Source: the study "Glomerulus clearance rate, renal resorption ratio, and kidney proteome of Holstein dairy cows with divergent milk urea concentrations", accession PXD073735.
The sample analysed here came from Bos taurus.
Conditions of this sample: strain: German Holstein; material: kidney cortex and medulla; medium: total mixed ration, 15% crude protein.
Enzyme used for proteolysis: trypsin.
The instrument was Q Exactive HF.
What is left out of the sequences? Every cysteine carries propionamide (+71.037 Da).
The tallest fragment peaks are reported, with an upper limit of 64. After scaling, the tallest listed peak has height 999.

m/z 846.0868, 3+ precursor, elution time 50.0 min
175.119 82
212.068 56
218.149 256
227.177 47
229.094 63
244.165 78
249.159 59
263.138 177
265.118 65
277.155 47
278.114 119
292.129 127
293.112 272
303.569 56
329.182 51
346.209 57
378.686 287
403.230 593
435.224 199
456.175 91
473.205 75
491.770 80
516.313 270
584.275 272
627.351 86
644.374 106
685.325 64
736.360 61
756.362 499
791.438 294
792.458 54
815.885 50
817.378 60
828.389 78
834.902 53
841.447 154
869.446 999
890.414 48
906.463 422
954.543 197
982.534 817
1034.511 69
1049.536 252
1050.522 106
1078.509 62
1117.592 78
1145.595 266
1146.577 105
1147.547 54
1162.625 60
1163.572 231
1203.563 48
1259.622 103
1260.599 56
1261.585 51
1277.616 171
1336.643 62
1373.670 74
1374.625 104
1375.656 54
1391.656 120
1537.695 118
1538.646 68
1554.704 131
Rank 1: TSRPENAIIYNNNE(+14.02)DFQIGQAK
Probability correct: 0.90
Competing matches: n/a
Modifications: methylation on E14
Error: +1.3 ppm
Backbone bonds with an ion: 15 of 21
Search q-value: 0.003
From protein: Transketolase (TKT, A7Z014)
Neutral mass: 2535.239 Da
Order taken from the database: T1-N6, A21-K22
Peak assignments: y2 at 218.149 | int NN at 229.094 | int IY-CO at 249.159 | int IY at 277.155 | int YN at 278.114 | y3-NH3 at 329.182 | y3 at 346.209 | b7(2+) at 378.686 | y4 at 403.230 | b8(2+) at 435.224 | b9(2+) at 491.770 | y5 at 516.313 | y6-NH3 at 627.351 | y6 at 644.374 | b6 at 685.325 | b7 at 756.362 | y7 at 791.438 | b14(2+) at 815.885 | a8 at 841.447 | b8 at 869.446 | y8 at 906.463 | b9 at 982.534 | y9 at 1049.536 | a10 at 1117.592 | b10 at 1145.595 | y10 at 1163.572 | b11 at 1259.622 | y11-NH3 at 1260.599 | y11 at 1277.616 | b12 at 1373.670 | y12-NH3 at 1374.625 | y12 at 1391.656 | y13-NH3 at 1537.695 | y13 at 1554.704